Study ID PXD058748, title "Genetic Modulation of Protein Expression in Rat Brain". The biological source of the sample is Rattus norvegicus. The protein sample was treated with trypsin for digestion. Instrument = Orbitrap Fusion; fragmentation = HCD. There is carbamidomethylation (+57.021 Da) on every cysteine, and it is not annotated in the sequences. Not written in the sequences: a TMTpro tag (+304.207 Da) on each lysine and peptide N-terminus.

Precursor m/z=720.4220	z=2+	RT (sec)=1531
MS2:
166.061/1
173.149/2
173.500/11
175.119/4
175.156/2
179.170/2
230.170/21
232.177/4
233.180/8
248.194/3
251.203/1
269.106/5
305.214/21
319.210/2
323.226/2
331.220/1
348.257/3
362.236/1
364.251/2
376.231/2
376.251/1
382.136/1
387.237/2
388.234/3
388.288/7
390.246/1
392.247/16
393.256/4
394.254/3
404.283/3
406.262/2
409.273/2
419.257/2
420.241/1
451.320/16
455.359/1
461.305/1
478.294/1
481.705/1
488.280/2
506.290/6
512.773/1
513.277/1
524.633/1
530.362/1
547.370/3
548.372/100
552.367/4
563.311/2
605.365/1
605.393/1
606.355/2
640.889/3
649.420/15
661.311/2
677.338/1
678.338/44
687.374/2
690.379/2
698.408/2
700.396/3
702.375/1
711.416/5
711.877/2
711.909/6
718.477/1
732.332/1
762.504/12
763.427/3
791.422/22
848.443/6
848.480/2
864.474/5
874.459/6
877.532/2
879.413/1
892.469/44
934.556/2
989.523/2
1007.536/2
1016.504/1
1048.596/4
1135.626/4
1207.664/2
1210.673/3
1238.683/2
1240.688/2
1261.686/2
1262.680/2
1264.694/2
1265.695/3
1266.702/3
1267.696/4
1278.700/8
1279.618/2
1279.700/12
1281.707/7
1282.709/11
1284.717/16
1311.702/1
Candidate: SNGDLTPK
Confidence: 99%
Bond coverage: 7 of 7 | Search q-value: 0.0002 | From protein: MARCKS-related protein (Marcksl1, Q9EPH2) | Protein positions: 36-43 | Measured neutral mass: 1438.829 Da | Order not fixed by the main ion series: none
Assigned peaks: tag ion 305.214, a1 364.251, b1 392.247, y1 451.320, a2 478.294, b2-H2O 488.280, b2 506.290, y2-H2O 530.362, y2 548.372, b3 563.311, y3 649.420, b4-NH3 661.311, b4 678.338, prec-H2O²⁺ 711.416, prec-NH3²⁺ 711.909, y4 762.504, a5 763.427, b5 791.422, a6 864.474, b6-H2O 874.459, y5 877.532, b6 892.469, y6 934.556, b7 989.523, y7 1048.596